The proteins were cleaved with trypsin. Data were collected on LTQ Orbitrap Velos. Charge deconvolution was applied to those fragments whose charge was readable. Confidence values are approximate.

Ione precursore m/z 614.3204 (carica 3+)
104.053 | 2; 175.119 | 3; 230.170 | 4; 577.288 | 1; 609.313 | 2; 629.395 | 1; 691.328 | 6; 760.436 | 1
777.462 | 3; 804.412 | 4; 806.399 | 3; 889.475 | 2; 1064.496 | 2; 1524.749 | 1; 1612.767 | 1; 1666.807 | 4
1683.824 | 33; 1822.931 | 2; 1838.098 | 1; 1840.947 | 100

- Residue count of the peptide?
  A total of 11 residues.

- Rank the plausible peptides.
  1) [TMT6plex]-SMENIMEMNK[TMT6plex]R | 0.99

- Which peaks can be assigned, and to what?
  immonium M at 104.053; y1 at 175.119; intact tag at 230.170; b3 at 577.288; y3-NH3 at 629.395; b4 at 691.328; y4-NH3 at 760.436; y4 at 777.462; b5 at 804.412; y5-NH3 at 889.475; b7 at 1064.496; y10 at 1524.749; prec at 1840.947

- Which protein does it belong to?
  Disks large homolog 1 (Dlg1, Q811D0), residues 835 to 845.

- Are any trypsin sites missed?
  Missed sites: 1, after K10.

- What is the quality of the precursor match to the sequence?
  theoretical_mz=614.3210; error=-0.9 ppm.